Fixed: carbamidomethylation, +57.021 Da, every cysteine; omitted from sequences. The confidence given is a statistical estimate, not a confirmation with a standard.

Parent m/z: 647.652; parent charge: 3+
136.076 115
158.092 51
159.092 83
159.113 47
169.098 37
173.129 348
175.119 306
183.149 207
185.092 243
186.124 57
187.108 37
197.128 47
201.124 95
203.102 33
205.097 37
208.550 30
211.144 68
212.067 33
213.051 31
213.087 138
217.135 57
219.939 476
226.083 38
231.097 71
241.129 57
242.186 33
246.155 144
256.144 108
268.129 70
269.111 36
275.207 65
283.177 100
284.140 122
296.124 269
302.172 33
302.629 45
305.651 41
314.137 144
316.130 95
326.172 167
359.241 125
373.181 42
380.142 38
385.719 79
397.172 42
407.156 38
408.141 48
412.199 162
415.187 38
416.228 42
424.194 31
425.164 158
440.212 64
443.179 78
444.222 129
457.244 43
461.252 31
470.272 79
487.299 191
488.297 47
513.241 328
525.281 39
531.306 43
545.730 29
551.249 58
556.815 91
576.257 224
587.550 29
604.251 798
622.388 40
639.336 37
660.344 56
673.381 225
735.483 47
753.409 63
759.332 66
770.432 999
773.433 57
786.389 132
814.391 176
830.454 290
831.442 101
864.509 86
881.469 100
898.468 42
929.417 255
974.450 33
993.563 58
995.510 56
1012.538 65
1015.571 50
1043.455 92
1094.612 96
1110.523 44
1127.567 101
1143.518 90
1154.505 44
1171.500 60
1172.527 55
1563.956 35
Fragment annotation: 175.119 y1+; 246.155 y2+; 359.241 y3+; 487.299 y4+; 673.381 y5+; 770.432 y6+; 385.719 y6++; 1012.538 y8+; 1127.567 y9+; 373.181 b3+; 444.222 b4+; 604.251 b5+; 302.629 b5++; 814.391 b7+; 929.417 b8+; 1043.455 b9+; 1171.500 b10+; 158.092 y1-NH3+; 470.272 y4-NH3+; 753.409 y6-NH3+; 881.469 y7-NH3+; 995.510 y8-NH3+; 1110.523 y9-NH3+; 660.344 y11-H2O++; 241.129 b2-NH3+; 1154.505 b10-NH3+; 416.228 a4+; 576.257 a5+; 786.389 a7+; 1143.518 a10+; 183.149 int(PL-CO); 211.144 int(PL); 256.144 int(PW-CO); 284.140 int(PW); 326.172 int(PLD); 412.199 int(QPW); 440.212 int(PLDN); 525.281 int(PWQL); 159.092 W immonium
Proposed sequence: TRDACPLDNQPWQLAR
How sure: very strong, 99%
Mods: only the fixed ones
Formula: C82H129N27O26S
Source protein: RING-box protein HRT1 (HRT1, Q08273)
Location: 103-118
Neutral mass: 1939.934 Da

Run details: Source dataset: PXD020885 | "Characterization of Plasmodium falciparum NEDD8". Taxon: Saccharomyces cerevisiae. Sample details: strain: BY4741; material: anti-HA immunoprecipitate of cell lysate; genotype: rub1 deletion expressing HA-tagged yeast Rub1; treatment: anti-HA immunoprecipitation; medium: YPD; extract: in-gel tryptic digest. The proteins had been digested by trypsin. The mass spectrometer used was Q Exactive HF, with HCD as the fragmentation method.